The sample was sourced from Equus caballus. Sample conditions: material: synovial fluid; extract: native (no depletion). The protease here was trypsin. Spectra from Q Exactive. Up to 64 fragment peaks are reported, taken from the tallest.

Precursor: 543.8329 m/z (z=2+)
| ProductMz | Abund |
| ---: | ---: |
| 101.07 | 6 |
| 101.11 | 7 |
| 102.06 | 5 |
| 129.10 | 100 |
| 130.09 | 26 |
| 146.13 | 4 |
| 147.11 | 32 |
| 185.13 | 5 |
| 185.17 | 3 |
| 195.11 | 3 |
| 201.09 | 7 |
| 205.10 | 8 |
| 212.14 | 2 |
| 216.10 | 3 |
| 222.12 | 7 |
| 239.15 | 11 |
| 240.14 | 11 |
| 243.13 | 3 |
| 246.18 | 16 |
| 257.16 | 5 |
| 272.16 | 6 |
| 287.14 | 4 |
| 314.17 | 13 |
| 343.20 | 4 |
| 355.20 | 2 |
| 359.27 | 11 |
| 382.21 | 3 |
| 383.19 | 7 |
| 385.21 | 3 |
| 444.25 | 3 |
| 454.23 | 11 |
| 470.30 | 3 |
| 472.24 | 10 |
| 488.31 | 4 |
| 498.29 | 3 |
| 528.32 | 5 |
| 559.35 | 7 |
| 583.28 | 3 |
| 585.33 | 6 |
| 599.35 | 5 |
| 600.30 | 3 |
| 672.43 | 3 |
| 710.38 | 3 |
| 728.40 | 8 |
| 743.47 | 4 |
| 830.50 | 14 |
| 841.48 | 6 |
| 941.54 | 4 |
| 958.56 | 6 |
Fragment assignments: 147.11 y1 +K | 246.18 y2 +V | 359.27 y3 +L | 488.31 y4 +E | 559.35 y5 +A | 672.43 y6 +L | 743.47 y7 +A | 830.50 y8 +S | 958.56 y9 +Q | 257.16 b2 +KQ | 528.32 b5 +SAL | 599.35 b6 +A | 728.40 b7 +E | 841.48 b8 +L | 129.10 y1-H2O | 130.09 y1-NH3 | 470.30 y4-H2O | 941.54 y9-NH3 | 239.15 b2-H2O | 240.14 b2-NH3 | 710.38 b7-H2O | 101.11 a1 | 185.13 int(AL) | 201.09 int(AE) | 216.10 int(QS) | 243.13 int(EL) | 272.16 int(SAL) | 287.14 int(QSA) | 314.17 int(LAE) | 343.20 int(SALA) | 385.21 int(ALAE) | 101.07 Q immonium | 102.06 E immonium
Sequence: KQSALAELVK (0.99)
Precursor error: +6.2 ppm; Share of listed intensity explained: 82%; Backbone bonds with an ion: 9 of 9; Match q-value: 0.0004; Protein: Albumin (ALB, P35747); Position in protein: 548-557; Residues the ladder does not order: none